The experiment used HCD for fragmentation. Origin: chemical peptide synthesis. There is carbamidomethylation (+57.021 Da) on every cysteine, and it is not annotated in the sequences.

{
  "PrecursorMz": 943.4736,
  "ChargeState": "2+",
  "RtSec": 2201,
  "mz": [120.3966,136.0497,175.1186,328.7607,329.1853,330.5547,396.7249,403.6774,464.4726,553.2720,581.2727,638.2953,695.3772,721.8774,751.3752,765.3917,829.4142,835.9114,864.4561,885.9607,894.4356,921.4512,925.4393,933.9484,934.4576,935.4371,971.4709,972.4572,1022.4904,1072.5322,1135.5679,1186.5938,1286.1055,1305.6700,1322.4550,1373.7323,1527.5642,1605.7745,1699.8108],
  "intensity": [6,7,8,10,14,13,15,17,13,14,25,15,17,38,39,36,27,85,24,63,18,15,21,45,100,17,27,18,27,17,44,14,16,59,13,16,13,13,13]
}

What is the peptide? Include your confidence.
1. DIQSHGIIQNEAEYLR, secure

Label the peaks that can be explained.
175.1186  y1
329.1853  a3
553.2720  a5
581.2727  b5
638.2953  b6
721.8774  y12++
751.3752  b7
765.3917  y13++
829.4142  y14++
864.4561  b8
885.9607  y15++
894.4356  y7
934.4576  p-H2O++
1022.4904  y8
1135.5679  y9
1305.6700  y11

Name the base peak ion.
It is p-H2O++ at m/z 934.4576: the whole peptide after loss of water.

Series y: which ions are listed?
y1, y7, y8, y9, y11, y12, y13, y14 and y15.